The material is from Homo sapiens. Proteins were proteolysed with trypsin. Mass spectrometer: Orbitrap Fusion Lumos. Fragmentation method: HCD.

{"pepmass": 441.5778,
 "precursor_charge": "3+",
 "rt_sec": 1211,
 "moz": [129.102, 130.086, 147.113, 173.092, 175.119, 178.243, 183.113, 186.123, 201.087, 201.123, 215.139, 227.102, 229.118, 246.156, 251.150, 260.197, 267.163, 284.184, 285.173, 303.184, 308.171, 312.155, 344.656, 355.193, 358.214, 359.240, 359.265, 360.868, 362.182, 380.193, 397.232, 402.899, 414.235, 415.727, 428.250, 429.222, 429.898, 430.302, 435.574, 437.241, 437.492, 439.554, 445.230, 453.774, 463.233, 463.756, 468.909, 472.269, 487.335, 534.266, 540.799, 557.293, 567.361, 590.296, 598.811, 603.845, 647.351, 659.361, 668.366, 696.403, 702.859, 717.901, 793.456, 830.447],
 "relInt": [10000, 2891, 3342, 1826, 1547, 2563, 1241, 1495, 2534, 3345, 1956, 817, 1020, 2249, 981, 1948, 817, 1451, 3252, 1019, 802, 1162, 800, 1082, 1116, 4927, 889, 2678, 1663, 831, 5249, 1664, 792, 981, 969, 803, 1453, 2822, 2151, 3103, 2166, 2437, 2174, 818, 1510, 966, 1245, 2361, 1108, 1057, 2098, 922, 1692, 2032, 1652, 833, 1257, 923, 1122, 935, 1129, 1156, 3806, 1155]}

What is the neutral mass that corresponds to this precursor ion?
Take the m/z, subtract 1.00728, multiply what remains by 3, and you get 1321.712 Da.

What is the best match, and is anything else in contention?
ELHLDNNKLAR
Assignment confidence: confident, 99%

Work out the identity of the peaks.
175.119: y1, 215.139: a2, 246.156: y2, 358.214: y6++, 359.240: y3, 360.868: y9+++, 362.182: b3-H2O, 380.193: b3, 415.727: y7++, 435.574: p-H2O+++, 463.756: y8-NH3++, 472.269: y8++, 487.335: y4, 540.799: y9++, 590.296: b5-H2O, 830.447: y7
Likely interfering peptide: KAEVEGKDLPEHAVLK, 4+, precursor 441.50. Ions: 147.113: y1, 260.197: y2, 359.265: y3, 428.250: b4, 430.302: y4, 557.293: b5, 567.361: y5, 696.403: y6, 793.456: y7